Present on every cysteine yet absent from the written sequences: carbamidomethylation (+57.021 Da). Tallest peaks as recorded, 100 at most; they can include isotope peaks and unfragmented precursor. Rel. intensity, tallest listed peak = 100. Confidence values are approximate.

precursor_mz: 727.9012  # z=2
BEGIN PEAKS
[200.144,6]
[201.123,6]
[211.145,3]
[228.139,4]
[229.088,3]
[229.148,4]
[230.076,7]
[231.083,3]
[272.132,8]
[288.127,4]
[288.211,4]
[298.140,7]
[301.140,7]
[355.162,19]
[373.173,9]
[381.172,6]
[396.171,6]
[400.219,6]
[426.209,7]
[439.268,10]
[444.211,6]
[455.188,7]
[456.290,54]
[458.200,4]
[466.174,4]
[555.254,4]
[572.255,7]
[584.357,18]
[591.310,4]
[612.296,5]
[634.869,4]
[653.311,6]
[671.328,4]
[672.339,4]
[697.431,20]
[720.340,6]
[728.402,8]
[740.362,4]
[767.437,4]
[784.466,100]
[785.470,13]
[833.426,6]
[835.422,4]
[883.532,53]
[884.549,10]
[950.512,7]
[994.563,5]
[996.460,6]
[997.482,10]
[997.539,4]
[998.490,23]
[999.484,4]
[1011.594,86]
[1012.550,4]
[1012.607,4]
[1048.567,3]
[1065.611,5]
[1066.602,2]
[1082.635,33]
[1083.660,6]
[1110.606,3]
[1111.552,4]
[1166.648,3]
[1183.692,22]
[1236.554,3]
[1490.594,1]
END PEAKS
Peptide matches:
1. GDVTAQVSLQPALR - 99%
PTMs: none
Monoisotopic mass: 1453.7889 Da
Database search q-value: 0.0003
Protein's organism: Oncorhynchus mykiss
Peak labels:
456.29: y4+
584.36: y5+
697.43: y6+
784.47: y7+
883.53: y8+
1011.59: y9+
1082.64: y10+
1183.69: y11+
373.17: b4+
444.21: b5+
671.33: b7+
439.27: y4-NH3+
767.44: y7-NH3+
994.56: y9-NH3+
1065.61: y10-NH3+
1166.65: y11-NH3+
355.16: b4-H2O+
740.36: b8-H2O+
201.12: internal VT
400.22: internal VTAQ
785.47: y7+ iso1

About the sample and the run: The sample originates from Oncorhynchus mykiss. Recorded for this sample: material: posterior intestinal mucosa; treatment: Yersinia ruckeri biotype 2 (A7959-11) bath exposure; time: 3 days post exposure; extract: FASP tryptic digest. The sample was digested using trypsin. MS/MS acquired on TripleTOF 5600.